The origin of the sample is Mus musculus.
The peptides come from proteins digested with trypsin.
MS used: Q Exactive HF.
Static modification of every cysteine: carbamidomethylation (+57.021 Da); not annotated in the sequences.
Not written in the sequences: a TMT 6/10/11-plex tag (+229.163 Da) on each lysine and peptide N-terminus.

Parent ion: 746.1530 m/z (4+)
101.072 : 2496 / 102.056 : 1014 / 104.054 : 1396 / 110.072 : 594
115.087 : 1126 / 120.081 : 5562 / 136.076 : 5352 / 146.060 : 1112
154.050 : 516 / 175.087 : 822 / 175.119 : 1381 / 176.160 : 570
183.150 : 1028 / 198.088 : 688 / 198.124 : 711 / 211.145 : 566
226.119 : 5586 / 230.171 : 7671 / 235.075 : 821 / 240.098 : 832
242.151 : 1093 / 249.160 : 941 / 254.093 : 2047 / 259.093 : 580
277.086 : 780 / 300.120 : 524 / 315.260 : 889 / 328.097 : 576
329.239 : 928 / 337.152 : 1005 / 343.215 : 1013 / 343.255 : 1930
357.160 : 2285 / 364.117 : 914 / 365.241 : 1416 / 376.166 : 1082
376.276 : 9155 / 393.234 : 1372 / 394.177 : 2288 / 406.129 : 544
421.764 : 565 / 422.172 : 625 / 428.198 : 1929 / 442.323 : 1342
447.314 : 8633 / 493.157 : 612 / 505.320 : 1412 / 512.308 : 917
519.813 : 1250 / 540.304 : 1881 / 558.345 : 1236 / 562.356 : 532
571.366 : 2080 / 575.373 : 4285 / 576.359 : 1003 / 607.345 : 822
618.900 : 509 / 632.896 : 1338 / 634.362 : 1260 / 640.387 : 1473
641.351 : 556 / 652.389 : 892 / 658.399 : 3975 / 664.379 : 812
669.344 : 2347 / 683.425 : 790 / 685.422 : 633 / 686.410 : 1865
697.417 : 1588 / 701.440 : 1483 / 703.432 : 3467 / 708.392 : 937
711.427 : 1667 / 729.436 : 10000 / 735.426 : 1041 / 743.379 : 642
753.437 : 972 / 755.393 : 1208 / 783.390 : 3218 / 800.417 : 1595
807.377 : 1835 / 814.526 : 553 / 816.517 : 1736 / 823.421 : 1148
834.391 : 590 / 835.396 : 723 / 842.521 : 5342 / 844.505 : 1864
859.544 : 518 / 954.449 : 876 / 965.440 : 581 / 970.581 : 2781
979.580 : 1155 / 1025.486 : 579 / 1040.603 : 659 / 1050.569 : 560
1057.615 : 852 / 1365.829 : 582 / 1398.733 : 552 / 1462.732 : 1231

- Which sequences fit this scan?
  LVESAIQSM[+15.9949]EEPQMALYLQQAK
Est. probability: 0.90
Also possible: LVESAIQSMEEPQM[+15.9949]ALYLQQAK 0.10
The site of the modification is ambiguous.

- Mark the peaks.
  imm Q: 101.072
imm E: 102.056
imm M: 104.054
imm Y: 136.076
internal PQ-CO: 198.124
internal PQ: 226.119
intact tag: 230.171
internal SM[+15.9949]: 235.075
internal IQ: 242.151
internal EE: 259.093
internal M[+15.9949]E: 277.086
a(1)+: 315.260
b(1)+: 343.255
internal PQM: 357.160
internal SM[+15.9949]E: 364.117
y(1)+: 376.276
internal M[+15.9949]EE: 406.129
internal PQMA: 428.198
b(2)+: 442.323
y(2)+: 447.314
y(3)-NH3+: 558.345
b(3)+: 571.366
y(3)+: 575.373
b(4)-H2O+: 640.387
b(4)+: 658.399
y(4)-H2O+: 685.422
y(4)-NH3+: 686.410
a(5)+: 701.440
y(4)+: 703.432
b(5)-H2O+: 711.427
b(5)+: 729.436
a(6)+: 814.526
y(5)+: 816.517
b(6)+: 842.521
b(7)+: 970.581
y(6)+: 979.580
b(8)+: 1057.615
b(11)-CH4SO+: 1398.733
b(11)+: 1462.732